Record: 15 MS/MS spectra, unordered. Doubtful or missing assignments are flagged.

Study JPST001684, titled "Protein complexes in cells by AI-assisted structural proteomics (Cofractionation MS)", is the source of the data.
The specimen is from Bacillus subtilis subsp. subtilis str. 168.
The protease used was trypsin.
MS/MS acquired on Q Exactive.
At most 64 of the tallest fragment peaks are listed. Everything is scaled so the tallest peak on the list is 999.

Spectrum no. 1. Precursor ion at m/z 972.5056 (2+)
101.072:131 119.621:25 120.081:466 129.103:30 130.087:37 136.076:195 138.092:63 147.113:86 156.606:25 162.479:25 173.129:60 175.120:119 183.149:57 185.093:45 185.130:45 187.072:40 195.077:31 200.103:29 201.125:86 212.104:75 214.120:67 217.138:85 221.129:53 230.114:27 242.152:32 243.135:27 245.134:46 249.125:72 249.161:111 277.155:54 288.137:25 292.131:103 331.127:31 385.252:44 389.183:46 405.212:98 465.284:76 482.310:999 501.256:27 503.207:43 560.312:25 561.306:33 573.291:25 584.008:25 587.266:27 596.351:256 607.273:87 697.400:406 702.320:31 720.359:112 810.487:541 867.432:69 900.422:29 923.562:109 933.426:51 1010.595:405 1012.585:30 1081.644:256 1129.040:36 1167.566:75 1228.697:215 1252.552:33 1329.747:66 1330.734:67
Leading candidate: NVDSAQTFASILTNPPIR
Match confidence: good, 90%
Fragment annotation: Imm-Q (101.072) | Imm-F (120.081) | internal-SI-28 (173.129) | y1 (175.120) | internal-AQ (200.103) | internal-SI (201.125) | internal-NP (212.104) | b2 (214.120) | internal-TF-28 (221.129) | internal-QT (230.114) | internal-TF (249.125) | y3 (385.252) | y4-17 (465.284) | y4 (482.310) | y5 (596.351) | y6 (697.400) | y7 (810.487) | y8 (923.562) | y9 (1010.595) | y10 (1081.644) | y11 (1228.697) | y12 (1329.747)

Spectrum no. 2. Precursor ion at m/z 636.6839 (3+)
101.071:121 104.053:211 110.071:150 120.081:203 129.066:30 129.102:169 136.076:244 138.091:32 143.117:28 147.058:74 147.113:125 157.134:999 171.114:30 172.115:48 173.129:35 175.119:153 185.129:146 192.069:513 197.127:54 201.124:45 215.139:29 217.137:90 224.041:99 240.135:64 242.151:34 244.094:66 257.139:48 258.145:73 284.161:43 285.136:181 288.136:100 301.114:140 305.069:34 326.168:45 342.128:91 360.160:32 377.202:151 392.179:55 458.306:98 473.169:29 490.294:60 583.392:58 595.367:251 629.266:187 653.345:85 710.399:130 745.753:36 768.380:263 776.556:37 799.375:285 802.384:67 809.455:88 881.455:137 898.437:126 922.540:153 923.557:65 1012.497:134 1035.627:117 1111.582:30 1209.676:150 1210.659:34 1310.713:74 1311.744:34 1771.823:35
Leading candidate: AIGDQLTC[+71.0371]ILVDHGLLR
Match confidence: tentative, 40%
Runners-up: anything else - tentative, 60%
Fragment annotation: Imm-Q (101.071) | Imm-H (110.071) | a2 (157.134) | y1 (175.119) | b2 (185.129) | b3 (242.151) | internal-GDQ (301.114) | y4 (458.306) | y5 (595.367) | y6 (710.399) | y7 (809.455) | y8 (922.540) | y9 (1035.627) | y10 (1209.676) | y11 (1310.713)

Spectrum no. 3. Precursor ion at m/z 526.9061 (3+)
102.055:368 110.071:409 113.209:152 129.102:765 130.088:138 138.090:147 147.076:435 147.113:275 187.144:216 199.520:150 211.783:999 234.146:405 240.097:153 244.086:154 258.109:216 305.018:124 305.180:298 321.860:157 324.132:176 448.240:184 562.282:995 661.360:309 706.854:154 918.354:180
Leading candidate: SSYHADEQVNE(+14.02)ASK
Match confidence: tentative, 40%
Runners-up: anything else - tentative, 60%
Fragment annotation: Imm-E (102.055) | Imm-H (110.071) | y1-18 (129.102) | y1-17 (130.088) | a2 (147.076) | y1 (147.113) | y2 (234.146) | internal-EQ-18 (240.097) | internal-EQ (258.109) | y3 (305.180) | internal-HAD (324.132) | y4 (448.240) | y5 (562.282) | y6 (661.360) | b8 (918.354)

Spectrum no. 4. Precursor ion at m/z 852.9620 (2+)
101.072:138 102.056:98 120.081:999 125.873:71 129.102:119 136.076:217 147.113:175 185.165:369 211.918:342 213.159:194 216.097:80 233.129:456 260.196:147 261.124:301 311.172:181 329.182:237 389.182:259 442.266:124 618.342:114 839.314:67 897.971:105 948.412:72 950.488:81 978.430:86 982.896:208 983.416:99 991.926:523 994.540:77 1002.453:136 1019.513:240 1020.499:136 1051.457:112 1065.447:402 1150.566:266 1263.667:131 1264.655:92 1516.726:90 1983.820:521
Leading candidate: NTILIMTSNVGASE(+14.02)LK
Match confidence: speculative, 35%
Runners-up: anything else - fair, 65%
Fragment annotation: y1-18 (129.102) | y1 (147.113) | b2 (216.097) | y2 (260.196) | b3-18 (311.172) | b3 (329.182) | b4 (442.266) | y6 (618.342) | y11 (1150.566) | y12 (1263.667)

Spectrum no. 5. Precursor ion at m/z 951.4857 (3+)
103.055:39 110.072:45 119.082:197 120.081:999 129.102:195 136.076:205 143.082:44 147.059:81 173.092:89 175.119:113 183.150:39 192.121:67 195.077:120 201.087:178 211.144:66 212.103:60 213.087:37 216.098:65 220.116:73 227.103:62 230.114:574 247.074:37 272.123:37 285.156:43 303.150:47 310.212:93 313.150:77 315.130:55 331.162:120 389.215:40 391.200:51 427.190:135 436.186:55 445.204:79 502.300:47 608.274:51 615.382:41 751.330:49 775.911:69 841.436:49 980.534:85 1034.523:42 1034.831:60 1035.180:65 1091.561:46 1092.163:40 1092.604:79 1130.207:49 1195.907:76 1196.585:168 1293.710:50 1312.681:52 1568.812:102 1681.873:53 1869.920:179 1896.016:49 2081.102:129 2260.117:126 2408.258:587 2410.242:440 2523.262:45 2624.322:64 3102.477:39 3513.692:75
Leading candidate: TQTNPETGQTIISGMGE(+14.02)LHLDIIVDR
Match confidence: tentative, 50%
Runners-up: TQTNPETGQTIISGMGELHLD(+14.02)IIVDR - speculative, 35%; anything else - speculative, 15%
The doubt is over which residue is modified.
Fragment annotation (first sequence): Imm-H (110.072) | y1 (175.119) | b2-18 (212.103) | b2-17 (213.087) | b2 (230.114) | b3-18 (313.150) | b3 (331.162) | y3 (389.215) | b4-18 (427.190) | b4 (445.204) | y4 (502.300) | y5 (615.382) | y14-18^2 (775.911) | y15^2 (841.436) | y11 (1293.710) | y14 (1568.812) | y15 (1681.873) | y17 (1896.016) | y19 (2081.102) | y22 (2408.258)

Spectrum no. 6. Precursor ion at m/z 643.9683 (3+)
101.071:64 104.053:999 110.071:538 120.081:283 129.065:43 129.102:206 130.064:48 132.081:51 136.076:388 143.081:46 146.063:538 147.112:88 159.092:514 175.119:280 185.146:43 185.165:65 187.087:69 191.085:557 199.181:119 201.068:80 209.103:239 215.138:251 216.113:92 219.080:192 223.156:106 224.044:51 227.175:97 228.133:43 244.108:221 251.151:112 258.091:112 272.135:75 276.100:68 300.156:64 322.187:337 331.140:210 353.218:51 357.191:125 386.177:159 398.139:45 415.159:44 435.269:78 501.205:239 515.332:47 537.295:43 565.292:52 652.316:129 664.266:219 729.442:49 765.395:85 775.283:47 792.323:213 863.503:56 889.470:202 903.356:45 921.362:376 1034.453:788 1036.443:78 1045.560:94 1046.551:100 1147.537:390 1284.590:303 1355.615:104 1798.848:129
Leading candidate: MSGWLAHILEQYDNN(-17.03)R
Match confidence: tentative, 45%
Runners-up: MSGWLAHILEQYDN(-17.03)NR - speculative, 30%; anything else - speculative, 25%
The doubt is over which residue is modified.
Fragment annotation (first sequence): Imm-Q (101.071) | Imm-M (104.053) | Imm-H (110.071) | Imm-Y (136.076) | Imm-W (159.092) | y1 (175.119) | a2 (191.085) | internal-IL-28 (199.181) | b2-18 (201.068) | internal-AH (209.103) | internal-GW-28 (216.113) | b2 (219.080) | internal-HI-28 (223.156) | internal-IL (227.175) | internal-GW (244.108) | internal-HI (251.151) | b3-18 (258.091) | y2 (272.135) | b3 (276.100) | internal-LAH (322.187) | internal-SGW (331.140) | internal-GWL (357.191) | y3 (386.177) | internal-LAHI (435.269) | y4 (501.205) | y5 (664.266) | y6 (792.323) | y7-18 (903.356) | y7 (921.362) | y8 (1034.453) | y9 (1147.537) | y10 (1284.590) | y11 (1355.615) | y15 (1798.848)

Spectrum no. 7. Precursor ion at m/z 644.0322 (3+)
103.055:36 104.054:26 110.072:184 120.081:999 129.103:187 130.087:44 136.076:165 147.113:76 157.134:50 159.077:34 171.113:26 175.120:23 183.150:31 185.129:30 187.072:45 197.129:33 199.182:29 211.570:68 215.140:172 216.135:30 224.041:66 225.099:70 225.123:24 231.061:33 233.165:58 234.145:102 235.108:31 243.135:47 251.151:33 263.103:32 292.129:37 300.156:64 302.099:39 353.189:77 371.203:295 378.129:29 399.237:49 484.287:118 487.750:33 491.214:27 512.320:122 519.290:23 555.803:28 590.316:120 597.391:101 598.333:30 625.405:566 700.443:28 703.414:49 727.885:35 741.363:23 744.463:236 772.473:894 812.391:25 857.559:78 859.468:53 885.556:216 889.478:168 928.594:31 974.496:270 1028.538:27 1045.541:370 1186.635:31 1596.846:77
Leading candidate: RLELLFLAN(+0.98)DFLIHSK
Match confidence: firm, 99%
Fragment annotation: Imm-H (110.072) | Imm-F (120.081) | y1-18 (129.103) | y1-17 (130.087) | y1 (147.113) | internal-LA-28 (157.134) | internal-AN(+0.98)-28 (159.077) | internal-LA (185.129) | internal-AN(+0.98) (187.072) | internal-LE-28 (215.140) | y2-18 (216.135) | internal-HS (225.099) | internal-LE-18 (225.123) | internal-N(+0.98)D (231.061) | y2 (234.145) | internal-DF-28 (235.108) | internal-LE (243.135) | internal-IH (251.151) | internal-DF (263.103) | internal-LAN(+0.98) (300.156) | internal-AN(+0.98)D (302.099) | y3-18 (353.189) | y3 (371.203) | internal-N(+0.98)DF (378.129) | b3 (399.237) | y4 (484.287) | y8^2 (487.750) | internal-N(+0.98)DFL (491.214) | b4 (512.320) | b5 (625.405) | b6 (772.473) | a7 (857.559) | y7 (859.468) | b7 (885.556) | y8 (974.496) | y9 (1045.541) | b10 (1186.635)

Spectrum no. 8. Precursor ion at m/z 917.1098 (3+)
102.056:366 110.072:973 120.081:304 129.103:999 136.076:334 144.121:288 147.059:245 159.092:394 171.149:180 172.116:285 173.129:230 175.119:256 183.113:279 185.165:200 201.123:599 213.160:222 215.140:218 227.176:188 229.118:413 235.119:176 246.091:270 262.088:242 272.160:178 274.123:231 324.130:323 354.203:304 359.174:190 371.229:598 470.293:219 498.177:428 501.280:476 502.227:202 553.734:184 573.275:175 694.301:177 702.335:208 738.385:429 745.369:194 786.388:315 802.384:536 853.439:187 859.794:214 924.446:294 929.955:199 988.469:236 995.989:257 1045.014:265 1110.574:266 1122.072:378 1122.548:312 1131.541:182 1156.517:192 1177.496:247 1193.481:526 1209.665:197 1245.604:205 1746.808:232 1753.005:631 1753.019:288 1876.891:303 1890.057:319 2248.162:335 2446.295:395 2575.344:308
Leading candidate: no reliable match

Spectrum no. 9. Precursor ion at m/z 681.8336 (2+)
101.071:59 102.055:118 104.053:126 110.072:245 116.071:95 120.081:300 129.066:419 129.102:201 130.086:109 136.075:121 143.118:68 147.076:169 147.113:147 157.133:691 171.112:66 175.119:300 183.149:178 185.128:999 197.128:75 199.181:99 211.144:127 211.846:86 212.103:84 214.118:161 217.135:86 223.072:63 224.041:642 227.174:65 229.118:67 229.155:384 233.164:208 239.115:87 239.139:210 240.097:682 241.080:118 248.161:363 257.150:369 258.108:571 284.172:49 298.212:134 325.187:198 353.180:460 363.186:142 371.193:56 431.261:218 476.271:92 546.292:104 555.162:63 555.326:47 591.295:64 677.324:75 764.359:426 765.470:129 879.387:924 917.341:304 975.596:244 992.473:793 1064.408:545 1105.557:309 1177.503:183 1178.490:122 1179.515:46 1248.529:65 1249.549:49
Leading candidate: EQLLDSMDLE(+14.02)R
Match confidence: good, 85%
Runners-up: anything else - speculative, 15%
Fragment annotation: Imm-Q (101.071) | a1 (102.055) | Imm-M (104.053) | y1 (175.119) | b2-18 (240.097) | b2-17 (241.080) | b2 (258.108) | b3-18 (353.180) | b3 (371.193) | y3 (431.261) | y4 (546.292) | y5 (677.324) | y6 (764.359) | y7 (879.387) | y8 (992.473) | y9 (1105.557)

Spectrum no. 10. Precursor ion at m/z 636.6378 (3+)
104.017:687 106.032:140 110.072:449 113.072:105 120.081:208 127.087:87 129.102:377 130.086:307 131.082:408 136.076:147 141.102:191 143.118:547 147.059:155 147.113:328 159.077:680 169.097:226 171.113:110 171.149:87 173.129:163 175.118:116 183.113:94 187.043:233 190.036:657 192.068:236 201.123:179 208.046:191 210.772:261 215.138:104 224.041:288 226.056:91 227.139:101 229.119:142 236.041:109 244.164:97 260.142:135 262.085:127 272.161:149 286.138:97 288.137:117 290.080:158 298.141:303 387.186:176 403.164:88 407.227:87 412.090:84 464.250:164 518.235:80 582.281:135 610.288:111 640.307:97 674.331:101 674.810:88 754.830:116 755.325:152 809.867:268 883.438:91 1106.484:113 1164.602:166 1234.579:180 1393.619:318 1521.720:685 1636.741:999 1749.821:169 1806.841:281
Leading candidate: no reliable match

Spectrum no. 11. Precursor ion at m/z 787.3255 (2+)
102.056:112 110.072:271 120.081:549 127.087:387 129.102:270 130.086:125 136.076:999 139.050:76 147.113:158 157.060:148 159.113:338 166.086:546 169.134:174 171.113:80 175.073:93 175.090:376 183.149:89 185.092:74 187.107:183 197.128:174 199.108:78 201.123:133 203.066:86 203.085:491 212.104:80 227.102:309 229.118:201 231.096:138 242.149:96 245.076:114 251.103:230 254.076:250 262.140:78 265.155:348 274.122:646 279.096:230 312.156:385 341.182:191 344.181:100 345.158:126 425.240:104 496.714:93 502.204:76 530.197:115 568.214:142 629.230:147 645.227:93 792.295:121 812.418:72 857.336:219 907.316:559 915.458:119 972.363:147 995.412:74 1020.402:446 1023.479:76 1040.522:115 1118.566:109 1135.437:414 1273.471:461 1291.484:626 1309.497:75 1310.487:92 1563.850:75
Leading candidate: YDGGHDFDLDSSVF
Match confidence: firm, 99%
Fragment annotation: Imm-H (110.072) | Imm-F (120.081) | Imm-Y (136.076) | internal-SS-18 (157.060) | internal-SV-28 (159.113) | y1 (166.086) | internal-SS (175.073) | internal-SV (187.107) | internal-DL-28 (201.123) | internal-DS (203.066) | internal-DL (229.118) | a2 (251.103) | y2 (265.155) | b2 (279.096) | a5 (502.204) | b5 (530.197) | b10^2 (568.214) | b6 (645.227) | b7 (792.295) | b8 (907.316) | b9 (1020.402) | b10 (1135.437) | b12-18 (1291.484) | b12 (1309.497)

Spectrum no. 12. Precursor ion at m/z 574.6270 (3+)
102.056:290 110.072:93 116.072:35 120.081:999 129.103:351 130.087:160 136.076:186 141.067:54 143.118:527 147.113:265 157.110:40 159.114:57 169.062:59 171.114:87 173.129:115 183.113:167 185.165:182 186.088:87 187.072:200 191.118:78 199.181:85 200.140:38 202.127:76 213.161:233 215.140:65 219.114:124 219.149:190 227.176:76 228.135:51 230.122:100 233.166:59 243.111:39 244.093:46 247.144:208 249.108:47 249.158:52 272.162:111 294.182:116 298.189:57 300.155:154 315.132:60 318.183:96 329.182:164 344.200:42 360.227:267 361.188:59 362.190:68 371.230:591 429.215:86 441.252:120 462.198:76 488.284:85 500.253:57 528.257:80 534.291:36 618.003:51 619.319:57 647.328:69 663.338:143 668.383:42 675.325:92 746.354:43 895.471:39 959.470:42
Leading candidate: KYIEEVGSM(+15.99)NIFFK with an M+1 precursor
Match confidence: good, 90%
Fragment annotation: Imm-E (102.056) | Imm-F (120.081) | y1-18 (129.103) | y1-17 (130.087) | Imm-Y (136.076) | y1 (147.113) | y2 (294.182) | y3 (441.252) | b4 (534.291) | b5 (663.338) | y5 (668.383) | y8-64 (895.471) | y8 (959.470)

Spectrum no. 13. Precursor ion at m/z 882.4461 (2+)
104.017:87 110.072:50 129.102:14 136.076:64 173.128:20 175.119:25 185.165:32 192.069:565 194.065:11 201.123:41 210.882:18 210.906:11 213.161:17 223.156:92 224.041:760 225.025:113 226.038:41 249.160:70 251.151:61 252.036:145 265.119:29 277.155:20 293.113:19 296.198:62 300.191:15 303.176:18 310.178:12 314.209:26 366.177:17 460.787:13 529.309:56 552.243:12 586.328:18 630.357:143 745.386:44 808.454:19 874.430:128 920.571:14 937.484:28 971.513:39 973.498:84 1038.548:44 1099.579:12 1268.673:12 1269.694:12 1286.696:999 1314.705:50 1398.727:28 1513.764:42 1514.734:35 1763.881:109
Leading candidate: HIN(+0.98)GELGAPLTVEEQR
Match confidence: fair, 70%
Runners-up: anything else - speculative, 30%
Fragment annotation: Imm-H (110.072) | y1 (175.119) | a2 (223.156) | b2 (251.151) | y2 (303.176) | b3 (366.177) | b5 (552.243) | y8 (971.513) | y10 (1099.579) | y13 (1398.727) | y14 (1513.764)

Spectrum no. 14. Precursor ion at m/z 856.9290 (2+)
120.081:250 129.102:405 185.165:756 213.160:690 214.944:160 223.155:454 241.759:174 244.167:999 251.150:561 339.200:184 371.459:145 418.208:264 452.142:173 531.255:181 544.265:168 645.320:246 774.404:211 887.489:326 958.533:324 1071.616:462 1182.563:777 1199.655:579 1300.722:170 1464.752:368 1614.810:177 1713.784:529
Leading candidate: AGAAFLPIDPDTPE(+14.02)ER
Match confidence: speculative, 20%
Runners-up: AGAAFLPIDPDTPEE(+14.02)R - speculative, 20%; anything else - tentative, 60%
The doubt is over which residue is modified.
Fragment annotation (first sequence): Imm-F (120.081) | b5 (418.208) | y4 (544.265) | y5 (645.320) | y10 (1182.563)

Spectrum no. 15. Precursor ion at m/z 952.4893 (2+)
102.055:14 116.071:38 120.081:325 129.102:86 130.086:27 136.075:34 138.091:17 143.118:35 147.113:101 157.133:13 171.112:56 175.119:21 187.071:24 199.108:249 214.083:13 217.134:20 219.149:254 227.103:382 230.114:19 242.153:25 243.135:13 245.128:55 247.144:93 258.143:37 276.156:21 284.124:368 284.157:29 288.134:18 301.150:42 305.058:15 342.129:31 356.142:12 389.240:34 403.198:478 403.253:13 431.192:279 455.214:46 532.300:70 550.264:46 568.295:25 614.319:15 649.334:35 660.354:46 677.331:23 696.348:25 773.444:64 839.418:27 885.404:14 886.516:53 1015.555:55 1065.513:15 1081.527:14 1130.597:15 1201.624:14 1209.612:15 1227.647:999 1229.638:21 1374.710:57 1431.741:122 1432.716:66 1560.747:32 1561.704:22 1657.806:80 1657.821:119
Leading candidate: VFPEGFPDELLQE(+14.02)LEK
Match confidence: good, 90%
Fragment annotation: Imm-E (102.055) | Imm-F (120.081) | y1-18 (129.102) | y1-17 (130.086) | y1 (147.113) | internal-EG (187.071) | internal-PE-28 (199.108) | internal-FP-28 (217.134) | a2 (219.149) | internal-PE (227.103) | internal-EL (243.135) | internal-FP (245.128) | b2 (247.144) | y2-18 (258.143) | y2 (276.156) | internal-PEG (284.124) | internal-PDE (342.129) | y3 (389.240) | internal-FPEG (431.192) | internal-PDEL (455.214) | y4 (532.300) | internal-PDELL (568.295) | y10^2 (614.319) | a6 (649.334) | y5 (660.354) | b6 (677.331) | y6 (773.444) | y7 (886.516) | y8 (1015.555) | y9 (1130.597) | y10 (1227.647) | y11 (1374.710) | y12 (1431.741) | y14 (1657.821)